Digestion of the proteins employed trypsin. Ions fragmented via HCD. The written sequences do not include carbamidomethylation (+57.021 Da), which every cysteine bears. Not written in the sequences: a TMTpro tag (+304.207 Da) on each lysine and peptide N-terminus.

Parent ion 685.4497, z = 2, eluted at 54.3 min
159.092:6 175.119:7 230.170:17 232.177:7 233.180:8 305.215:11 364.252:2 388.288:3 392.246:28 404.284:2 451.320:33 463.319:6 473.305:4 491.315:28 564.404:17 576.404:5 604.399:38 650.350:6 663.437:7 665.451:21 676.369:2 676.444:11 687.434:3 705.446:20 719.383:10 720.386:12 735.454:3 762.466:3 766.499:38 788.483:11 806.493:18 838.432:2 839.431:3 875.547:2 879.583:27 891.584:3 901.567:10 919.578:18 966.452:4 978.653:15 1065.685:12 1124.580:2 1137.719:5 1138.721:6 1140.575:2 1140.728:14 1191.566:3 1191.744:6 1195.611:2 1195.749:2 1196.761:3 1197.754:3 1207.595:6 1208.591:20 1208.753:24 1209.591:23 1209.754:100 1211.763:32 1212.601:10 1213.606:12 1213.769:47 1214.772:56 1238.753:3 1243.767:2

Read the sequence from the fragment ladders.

The precursor is at m/z 685.4497, its charge is 2+, and its neutral mass is 1368.885 Da.

y series (read from the C-terminus; start 19.018, water plus a proton):
y1 451.320: +432.302 = K(+304.21)
y2 564.404: +113.084 = L/I
y3 665.451: +101.047 = T
y4 766.499: +101.048 = T
y5 879.583: +113.084 = L/I
y6 978.653: +99.070 = V
Difference between MH+ and the last y ion: 391.24 = S with the terminal +304.21

b fragments, read from the N-terminus, starting with one proton (1.007):
b1 392.246: +391.239 = S with the terminal +304.21
b2 491.315: +99.069 = V
b3 604.399: +113.084 = L/I
b4 705.446: +101.047 = T
b5 806.493: +101.047 = T
b6 919.578: +113.085 = L/I
Beyond the last b ion, up to the whole peptide (MH+, less water): 432.30 = K(+304.21)

The assignment is SVITTLK, and calculation gives its mass as 1368.884 Da. Note that the steps do not separate L from I.

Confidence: 99%
Peaks accounted for: b3 at 604.40 | y4 at 766.50 | y1 at 451.32 | b1 at 392.25 | b2 at 491.32 | y5 at 879.58 | y3 at 665.45 | b4 at 705.45 | b6 at 919.58 | b5 at 806.49 | y2 at 564.40 | y6 at 978.65 | cleaved tag at 305.22 | parent-H2O^2+ at 676.44 | b5-H2O at 788.48 | b6-H2O at 901.57 | a2 at 463.32 | a3 at 576.40 | b2-H2O at 473.31 | b4-H2O at 687.43 | a6 at 891.58 | a1 at 364.25